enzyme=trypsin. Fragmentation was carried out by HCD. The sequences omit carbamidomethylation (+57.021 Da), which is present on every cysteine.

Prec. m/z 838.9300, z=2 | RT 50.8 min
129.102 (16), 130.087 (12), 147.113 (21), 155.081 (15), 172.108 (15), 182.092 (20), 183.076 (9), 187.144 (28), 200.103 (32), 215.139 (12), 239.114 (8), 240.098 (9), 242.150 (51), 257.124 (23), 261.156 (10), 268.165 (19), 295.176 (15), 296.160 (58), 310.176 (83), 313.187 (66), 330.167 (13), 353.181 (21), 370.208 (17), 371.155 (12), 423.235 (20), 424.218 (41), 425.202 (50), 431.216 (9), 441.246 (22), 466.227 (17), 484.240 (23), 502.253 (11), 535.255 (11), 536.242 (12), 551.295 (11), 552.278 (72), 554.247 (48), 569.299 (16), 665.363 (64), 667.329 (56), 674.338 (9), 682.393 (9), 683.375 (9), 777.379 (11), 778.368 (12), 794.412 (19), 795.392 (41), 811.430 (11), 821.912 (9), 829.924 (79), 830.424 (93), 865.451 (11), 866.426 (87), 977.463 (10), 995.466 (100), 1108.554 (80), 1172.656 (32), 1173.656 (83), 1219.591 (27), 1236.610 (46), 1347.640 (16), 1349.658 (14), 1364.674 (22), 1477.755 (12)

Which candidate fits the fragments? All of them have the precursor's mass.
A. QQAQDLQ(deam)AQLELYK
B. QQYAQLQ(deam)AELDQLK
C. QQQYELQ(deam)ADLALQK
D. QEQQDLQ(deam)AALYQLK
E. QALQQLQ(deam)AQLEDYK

(E)
A count of matched b and y ions gives 3 for A, 2 for B, 2 for C, 1 for D and 18 for E.

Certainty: very strong
Peak assignments:
ion	m/z
y1-H2O	129.102
y1-NH3	130.087
y1	147.113
a2	172.108
b2-H2O	182.092
b2-NH3	183.076
b2	200.103
int. LQ	242.150
int. QQ	257.124
b3-H2O	295.176
b3-NH3	296.160
y2	310.176
b3	313.187
int. LQQ	370.208
b4-H2O	423.235
b4-NH3	424.218
y3	425.202
b4	441.246
b5-H2O	551.295
b5-NH3	552.278
y4	554.247
b5	569.299
b6-NH3	665.363
y5	667.329
b6	682.393
y6-H2O	777.379
y6-NH3	778.368
y6	795.392
b7	811.430
precursor-H2O^2+	829.924
precursor-H2O^2+ isotope	830.424
y7	866.426
y8-H2O	977.463
y8	995.466
y9	1108.554
y10-NH3	1219.591
y10	1236.610
y11-NH3	1347.640
b12-H2O	1349.658
y11	1364.674
y12	1477.755
Apparently also in the isolation window: TIDTAPLSSVDSLINK, charge 2, m/z 837.45; its peaks: b2 215.139, y2 261.156, b3 330.167, b4 431.216, b5 502.253, y11 1172.656